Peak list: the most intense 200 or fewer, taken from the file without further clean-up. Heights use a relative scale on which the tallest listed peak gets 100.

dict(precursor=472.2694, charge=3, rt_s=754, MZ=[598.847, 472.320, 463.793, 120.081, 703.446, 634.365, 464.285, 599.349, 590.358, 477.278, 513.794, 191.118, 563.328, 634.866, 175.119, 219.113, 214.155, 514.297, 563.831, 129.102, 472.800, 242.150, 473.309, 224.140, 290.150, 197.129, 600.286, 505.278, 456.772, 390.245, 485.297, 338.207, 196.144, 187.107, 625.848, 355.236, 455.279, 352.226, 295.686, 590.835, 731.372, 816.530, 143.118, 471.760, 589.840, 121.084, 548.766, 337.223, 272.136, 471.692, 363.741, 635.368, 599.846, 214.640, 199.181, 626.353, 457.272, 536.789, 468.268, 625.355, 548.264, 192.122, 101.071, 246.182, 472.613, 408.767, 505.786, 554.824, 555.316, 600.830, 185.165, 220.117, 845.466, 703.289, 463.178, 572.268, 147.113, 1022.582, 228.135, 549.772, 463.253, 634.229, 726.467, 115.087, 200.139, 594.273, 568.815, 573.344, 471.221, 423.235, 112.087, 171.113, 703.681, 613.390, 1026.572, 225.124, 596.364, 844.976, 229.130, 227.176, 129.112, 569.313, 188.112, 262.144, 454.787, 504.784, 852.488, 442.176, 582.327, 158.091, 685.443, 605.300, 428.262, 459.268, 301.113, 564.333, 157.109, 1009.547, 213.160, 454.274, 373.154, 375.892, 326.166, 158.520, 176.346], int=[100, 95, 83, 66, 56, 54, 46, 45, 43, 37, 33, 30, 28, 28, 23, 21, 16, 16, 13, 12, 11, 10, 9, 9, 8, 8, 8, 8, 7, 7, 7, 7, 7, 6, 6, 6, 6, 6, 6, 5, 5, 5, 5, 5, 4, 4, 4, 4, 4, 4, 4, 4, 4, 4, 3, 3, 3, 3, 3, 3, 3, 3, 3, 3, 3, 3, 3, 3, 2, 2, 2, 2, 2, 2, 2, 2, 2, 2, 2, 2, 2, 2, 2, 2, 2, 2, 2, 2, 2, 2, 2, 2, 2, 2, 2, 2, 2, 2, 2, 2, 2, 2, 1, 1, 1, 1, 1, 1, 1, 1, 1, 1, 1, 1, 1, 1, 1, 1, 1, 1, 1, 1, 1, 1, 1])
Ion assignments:
* 175.119 = y1 +R
* 485.297 = y4 +PGR
* 613.390 = y5 +K
* 726.467 = y6 +L
* 363.741 = y6^2
* 428.262 = y7^2 +E
* 456.772 = y8^2 +G
* 1026.572 = y9 +N
* 513.794 = y9^2
* 563.328 = y10^2 +V
* 598.847 = y11^2 +A
* 634.365 = y12^2 +A
* 219.113 = b2 +FA
* 290.150 = b3 +A
* 157.109 = y1-18
* 158.091 = y1-17
* 468.268 = y4-17
* 596.364 = y5-17
* 504.784 = y9-18^2
* 589.840 = y11-18^2
* 625.355 = y12-18^2
* 625.848 = y12-17^2
* 272.136 = b3-18
* 1009.547 = b10-18
* 505.278 = b10-18^2
* 191.118 = a2
* 143.118 = int(AV-28)
* 171.113 = int(AV)
* 301.113 = int(NGE)
* 112.087 = immonium R-17
* 120.081 = immonium F
* 129.112 = immonium R
* 121.084 = immonium F 13C
* 192.122 = a2 13C
* 220.117 = b2 13C
* 457.272 = y8^2 13C
* 514.297 = y9^2 13C
* 563.831 = y10^2 13C
* 564.333 = y10^2 13C2
* 599.349 = y11^2 13C
* 599.846 = y11^2 13C2
* 626.353 = y12-17^2 13C
* 634.866 = y12^2 13C
* 635.368 = y12^2 13C2
Proposed peptide: FAAVNGELKPGRR (confidence 98%)
Modified residues: none | Calculated mass: 1413.7841 Da | Bond coverage: 10 of 12 | Protein match: Kelch repeat-containing protein (Amuc_1425, B2UKX4) | Position in protein: 305-317 | Organism: Akkermansia muciniphila | Order not shown by the fragments: P10-R12
Likely co-fragmented peptide: QLLLSSKR/2 at m/z 472.80, with b2 242.150, b3 355.236, y3 390.245, y4 477.278, y5 590.358, y6 703.446, y7 816.530

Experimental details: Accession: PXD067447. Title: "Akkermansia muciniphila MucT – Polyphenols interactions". The sample originates from Akkermansia muciniphila ATCC BAA-835. Recorded for this sample: strain: MucT (ATCC BAA-835); material: cells; medium: basal medium; treatment: vehicle control; time: 21 h. Proteins were digested with trypsin. Fragmentation by HCD; spectra measured on Orbitrap Exploris 480.